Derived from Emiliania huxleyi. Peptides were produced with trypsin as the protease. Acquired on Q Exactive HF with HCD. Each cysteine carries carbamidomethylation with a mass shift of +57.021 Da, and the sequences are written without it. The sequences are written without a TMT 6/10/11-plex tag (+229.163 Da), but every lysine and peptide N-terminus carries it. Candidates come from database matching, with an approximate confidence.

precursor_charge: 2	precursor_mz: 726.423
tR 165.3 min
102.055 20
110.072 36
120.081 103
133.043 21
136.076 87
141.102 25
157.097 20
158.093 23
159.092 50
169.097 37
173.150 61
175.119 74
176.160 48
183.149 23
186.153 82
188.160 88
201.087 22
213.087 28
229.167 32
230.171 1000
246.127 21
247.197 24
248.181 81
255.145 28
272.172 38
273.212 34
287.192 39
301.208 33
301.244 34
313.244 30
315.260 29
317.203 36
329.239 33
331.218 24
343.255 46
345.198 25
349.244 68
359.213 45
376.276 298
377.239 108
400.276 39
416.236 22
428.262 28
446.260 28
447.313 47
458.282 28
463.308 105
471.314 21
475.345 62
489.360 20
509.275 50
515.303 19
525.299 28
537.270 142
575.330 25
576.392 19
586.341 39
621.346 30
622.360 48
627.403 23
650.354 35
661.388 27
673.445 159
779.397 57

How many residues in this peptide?
Peptide length = 8 residues.

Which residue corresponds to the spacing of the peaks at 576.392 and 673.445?
With a residue mass of 97.053, proline (P) matches the gap of 97.053.

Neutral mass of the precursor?
1450.831 Da, obtained as 2 × (m/z − 1.00728).

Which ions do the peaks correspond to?
whole tag: 230.17
y1: 376.28
y4: 673.45
b2: 537.27
b1: 377.24
y2: 463.31
immonium F: 120.08
a1: 349.24
b4: 779.40
a2: 509.28
a3: 622.36
b3: 650.35
immonium C(cam): 133.04
immonium E: 102.06
y3: 576.39

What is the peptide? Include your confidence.
1) FCIEPLSK [confident, 99%]

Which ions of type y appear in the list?
y1, y2, y3 and y4.

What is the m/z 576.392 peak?
m/z 576.392 = y3; the last 3 residues (LSK), charge 1+.